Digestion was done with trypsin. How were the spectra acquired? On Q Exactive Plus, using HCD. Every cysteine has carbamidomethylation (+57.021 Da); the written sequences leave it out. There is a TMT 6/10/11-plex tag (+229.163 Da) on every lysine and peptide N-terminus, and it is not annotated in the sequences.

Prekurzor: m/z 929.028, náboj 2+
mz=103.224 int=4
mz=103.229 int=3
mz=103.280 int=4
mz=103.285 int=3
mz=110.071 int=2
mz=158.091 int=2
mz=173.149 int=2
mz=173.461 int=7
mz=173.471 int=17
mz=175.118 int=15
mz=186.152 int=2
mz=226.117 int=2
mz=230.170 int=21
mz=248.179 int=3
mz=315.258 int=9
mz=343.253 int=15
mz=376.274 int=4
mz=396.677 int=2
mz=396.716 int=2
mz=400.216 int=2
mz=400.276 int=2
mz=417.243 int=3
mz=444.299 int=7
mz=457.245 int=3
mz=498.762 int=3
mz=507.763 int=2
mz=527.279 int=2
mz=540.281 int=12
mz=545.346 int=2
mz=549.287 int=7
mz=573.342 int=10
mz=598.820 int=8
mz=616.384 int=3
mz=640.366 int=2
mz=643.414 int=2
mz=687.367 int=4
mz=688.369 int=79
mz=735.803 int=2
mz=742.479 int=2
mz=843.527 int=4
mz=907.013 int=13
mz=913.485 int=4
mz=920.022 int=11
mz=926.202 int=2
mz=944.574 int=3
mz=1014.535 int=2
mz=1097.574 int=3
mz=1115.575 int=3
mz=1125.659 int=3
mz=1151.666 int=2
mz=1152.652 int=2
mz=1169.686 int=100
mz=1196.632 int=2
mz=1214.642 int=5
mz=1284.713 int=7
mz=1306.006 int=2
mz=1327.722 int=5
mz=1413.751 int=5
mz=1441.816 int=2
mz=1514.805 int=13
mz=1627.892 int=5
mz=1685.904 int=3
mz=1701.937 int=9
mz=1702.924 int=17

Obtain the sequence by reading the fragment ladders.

Taking the precursor at m/z 929.028 with its charge of 2+, we get a neutral mass of 1856.041 Da.

y series read C-terminus first; origin at water plus a proton (19.018):
y1 175.118: +156.100 = R
y3 417.243: +242.125 = a gap that could be E + L/I
y5 643.414: +226.171 = a mass that would fit L/I + L/I
y6 742.479: +99.065 = V
y7 843.527: +101.048 = T
y8 944.574: +101.047 = T
y10 1169.686: +225.112 = a gap that could be P + Q
y11 1284.713: +115.027 = D
y12 1413.751: +129.038 = E
y13 1514.805: +101.054 = T
Whole peptide (MH+) minus the last y ion: 342.24 = L/I with the terminal +229.16

Take a proton (1.007) as the start and read the b series from the N-terminus:
b1 343.253: +342.246 = L/I with the terminal +229.16
b2 444.299: +101.046 = T
b3 573.342: +129.043 = E
b4 688.369: +115.027 = D
b6 913.485: +225.116 = a gap that could be P + Q
b7 1014.535: +101.050 = T
b8 1115.575: +101.040 = T
b9 1214.642: +99.067 = V
b10 1327.722: +113.080 = L/I

b 1327.722 plus y 417.243 differs from the neutral mass plus two protons by 113.09 = L/I

So far the sequence reads LTED<225.116>TTVLL<242.125>R, with masses in place of the unread parts. Each L may be isoleucine.

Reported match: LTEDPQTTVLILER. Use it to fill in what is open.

Gap 225.116 -> PQ (225.111)
Gap 242.125 -> LE (242.127)
Whole peptide: calculated 1856.046 Da, measured 1856.041.

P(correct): 99%
Annotation: 175.118 y(1), 417.243 y(3), 643.414 y(5), 742.479 y(6), 843.527 y(7), 944.574 y(8), 1169.686 y(10), 1284.713 y(11), 1413.751 y(12), 1514.805 y(13), 343.253 b(1), 444.299 b(2), 573.342 b(3), 688.369 b(4), 913.485 b(6), 1014.535 b(7), 1115.575 b(8), 1214.642 b(9), 1327.722 b(10), 158.091 y(1)-NH3, 400.216 y(3)-NH3, 1151.666 y(10)-H2O, 1152.652 y(10)-NH3, 1196.632 b(9)-H2O, 315.258 a(1), 545.346 a(3), 920.022 p-H2O^2, 226.117 internal PQ, 527.279 internal PQTTV, 640.366 internal PQTTVL, 230.170 tag ion